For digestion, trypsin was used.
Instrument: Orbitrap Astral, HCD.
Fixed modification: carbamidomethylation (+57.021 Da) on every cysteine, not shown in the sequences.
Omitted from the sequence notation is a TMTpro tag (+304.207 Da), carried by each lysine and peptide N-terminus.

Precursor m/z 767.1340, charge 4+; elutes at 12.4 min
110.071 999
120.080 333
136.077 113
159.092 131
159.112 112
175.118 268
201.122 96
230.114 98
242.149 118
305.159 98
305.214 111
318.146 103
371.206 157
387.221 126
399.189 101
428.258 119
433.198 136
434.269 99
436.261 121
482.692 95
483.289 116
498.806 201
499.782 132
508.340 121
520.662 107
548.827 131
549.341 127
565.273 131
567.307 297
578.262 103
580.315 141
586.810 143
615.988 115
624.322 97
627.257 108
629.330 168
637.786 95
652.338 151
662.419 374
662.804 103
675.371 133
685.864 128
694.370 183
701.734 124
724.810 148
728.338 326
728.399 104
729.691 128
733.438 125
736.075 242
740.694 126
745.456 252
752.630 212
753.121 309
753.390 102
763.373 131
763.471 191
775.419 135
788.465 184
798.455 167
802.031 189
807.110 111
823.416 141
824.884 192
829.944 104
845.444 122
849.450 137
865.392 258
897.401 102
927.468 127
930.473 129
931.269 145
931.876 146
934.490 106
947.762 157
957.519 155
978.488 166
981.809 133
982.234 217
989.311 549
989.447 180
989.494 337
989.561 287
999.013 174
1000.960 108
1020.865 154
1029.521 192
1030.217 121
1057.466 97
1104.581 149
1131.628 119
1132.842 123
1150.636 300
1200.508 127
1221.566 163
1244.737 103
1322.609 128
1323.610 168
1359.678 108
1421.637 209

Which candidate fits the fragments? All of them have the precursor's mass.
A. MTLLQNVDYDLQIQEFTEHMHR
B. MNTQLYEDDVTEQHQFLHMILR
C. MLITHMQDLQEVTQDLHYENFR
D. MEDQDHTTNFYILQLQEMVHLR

The peptide is MLITHMQDLQEVTQDLHYENFR (C).

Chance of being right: 98%
Peak labels:
110.071 → imm. H
120.080 → imm. F
136.077 → imm. Y
175.118 → y1
305.159 → y2-17
305.214 → whole tag
433.198 → y6^2
436.261 → b1
549.341 → b2
565.273 → y4
580.315 → b7^2
629.330 → b8-17^2
662.419 → b3
685.864 → b9-17^2
694.370 → b9^2
728.338 → y5
745.456 → b4-18
763.471 → b4
802.031 → y19^3
865.392 → y6
978.488 → y7
1221.566 → y9
1322.609 → y10
1323.610 → y10+i